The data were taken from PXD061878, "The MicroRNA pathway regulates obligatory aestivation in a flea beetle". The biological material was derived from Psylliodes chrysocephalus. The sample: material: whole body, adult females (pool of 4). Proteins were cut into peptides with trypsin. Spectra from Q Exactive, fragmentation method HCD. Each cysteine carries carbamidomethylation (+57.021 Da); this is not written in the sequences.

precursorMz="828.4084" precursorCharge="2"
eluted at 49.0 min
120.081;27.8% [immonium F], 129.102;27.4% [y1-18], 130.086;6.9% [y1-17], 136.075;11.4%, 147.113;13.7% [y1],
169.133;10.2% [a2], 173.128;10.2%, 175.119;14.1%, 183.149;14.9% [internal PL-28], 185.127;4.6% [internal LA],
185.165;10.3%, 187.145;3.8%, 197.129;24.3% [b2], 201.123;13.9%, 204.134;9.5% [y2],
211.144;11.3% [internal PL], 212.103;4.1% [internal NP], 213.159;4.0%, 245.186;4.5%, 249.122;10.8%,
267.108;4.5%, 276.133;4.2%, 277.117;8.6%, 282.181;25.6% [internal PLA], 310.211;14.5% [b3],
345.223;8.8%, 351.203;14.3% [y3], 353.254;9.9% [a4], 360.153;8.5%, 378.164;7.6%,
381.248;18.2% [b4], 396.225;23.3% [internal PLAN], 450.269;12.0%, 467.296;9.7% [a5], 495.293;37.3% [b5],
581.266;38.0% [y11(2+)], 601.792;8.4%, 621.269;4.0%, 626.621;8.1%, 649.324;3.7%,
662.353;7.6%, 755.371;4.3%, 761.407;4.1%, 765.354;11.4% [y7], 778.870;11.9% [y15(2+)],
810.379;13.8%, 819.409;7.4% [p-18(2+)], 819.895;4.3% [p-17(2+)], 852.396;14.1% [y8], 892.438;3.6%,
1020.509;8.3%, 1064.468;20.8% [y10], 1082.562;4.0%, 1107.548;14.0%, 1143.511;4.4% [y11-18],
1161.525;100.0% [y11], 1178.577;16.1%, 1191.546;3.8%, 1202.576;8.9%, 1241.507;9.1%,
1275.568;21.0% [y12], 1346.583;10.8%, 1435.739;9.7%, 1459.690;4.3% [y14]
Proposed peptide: VPLANPPDSPEGMFGK [firm, 99%]
Formula: C74H114N18O23S
Monoisotopic mass: 1654.8025 Da
Error: -0.1 ppm
Matched intensity: 66%
Bond coverage: 11 of 15
Neutral mass: 1654.802 Da
Order not fixed by the main ion series: P7-D8, P10-M13